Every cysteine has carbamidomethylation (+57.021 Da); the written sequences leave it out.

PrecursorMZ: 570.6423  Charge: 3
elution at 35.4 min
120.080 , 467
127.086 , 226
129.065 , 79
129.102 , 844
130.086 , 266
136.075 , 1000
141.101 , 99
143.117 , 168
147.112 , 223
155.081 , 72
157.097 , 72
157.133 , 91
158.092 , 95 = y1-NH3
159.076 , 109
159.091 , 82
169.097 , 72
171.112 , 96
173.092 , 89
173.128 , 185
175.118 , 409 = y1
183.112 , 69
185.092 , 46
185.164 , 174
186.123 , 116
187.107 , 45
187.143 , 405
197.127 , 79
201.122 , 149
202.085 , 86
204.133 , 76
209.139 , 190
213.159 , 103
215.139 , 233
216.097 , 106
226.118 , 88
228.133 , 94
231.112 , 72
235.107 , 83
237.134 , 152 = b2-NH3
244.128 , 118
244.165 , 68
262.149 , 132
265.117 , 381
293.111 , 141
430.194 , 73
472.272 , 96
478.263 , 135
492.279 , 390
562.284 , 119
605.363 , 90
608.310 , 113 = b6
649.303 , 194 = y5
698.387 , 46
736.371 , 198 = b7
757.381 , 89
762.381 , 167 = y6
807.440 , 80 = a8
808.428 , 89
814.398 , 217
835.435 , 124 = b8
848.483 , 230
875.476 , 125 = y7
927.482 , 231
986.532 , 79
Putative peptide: RPPAADQVLISNCIR (0.99)
Modifications: only the fixed ones
Mass error: +0.5 ppm
Bond coverage: 6 of 14
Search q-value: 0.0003
Taxon: Phaeodactylum tricornutum
Measured neutral mass: 1708.905 Da
Residues the ladder does not order: R1-D6, S11-I14

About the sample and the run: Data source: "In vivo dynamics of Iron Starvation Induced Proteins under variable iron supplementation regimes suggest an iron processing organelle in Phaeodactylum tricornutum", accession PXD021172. The biological source of the sample is Phaeodactylum tricornutum. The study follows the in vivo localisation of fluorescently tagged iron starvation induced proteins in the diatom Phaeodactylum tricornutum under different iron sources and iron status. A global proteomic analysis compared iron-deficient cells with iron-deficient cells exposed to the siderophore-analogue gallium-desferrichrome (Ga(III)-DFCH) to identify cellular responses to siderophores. The enzyme used for digestion was trypsin. Data were collected on Q Exactive Plus.